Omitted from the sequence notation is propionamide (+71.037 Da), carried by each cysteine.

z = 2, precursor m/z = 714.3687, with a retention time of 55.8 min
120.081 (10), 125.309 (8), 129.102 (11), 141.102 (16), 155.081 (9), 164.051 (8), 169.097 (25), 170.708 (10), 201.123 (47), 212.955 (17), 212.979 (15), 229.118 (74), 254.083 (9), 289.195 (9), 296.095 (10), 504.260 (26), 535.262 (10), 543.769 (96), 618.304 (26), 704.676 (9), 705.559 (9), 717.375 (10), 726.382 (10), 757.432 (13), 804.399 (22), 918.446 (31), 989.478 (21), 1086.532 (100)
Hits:
* DLLPANSVNPMTR, secure, 99%
Modifications: none | Chemical formula: C60H102N18O20S | Theoretical neutral mass: 1426.7238 Da | Precursor mass error: -0.7 ppm | Bonds covered: 8 of 12 | Order not shown by the fragments: D1-L2, P10-R13
Fragment annotation:
ion	m/z
int(PA-28)	141.10
int(PA)	169.10
a2	201.12
b2	229.12
y4	504.26
y10-17(2+)	535.26
y10(2+)	543.77
y5	618.30
y6	717.38
y7	804.40
y8	918.45
y9	989.48
y10	1086.53

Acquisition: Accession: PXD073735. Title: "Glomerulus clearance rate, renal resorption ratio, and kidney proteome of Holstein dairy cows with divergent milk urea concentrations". Sample: Bos taurus. The proteins were cleaved with trypsin. MS/MS acquired on Q Exactive HF.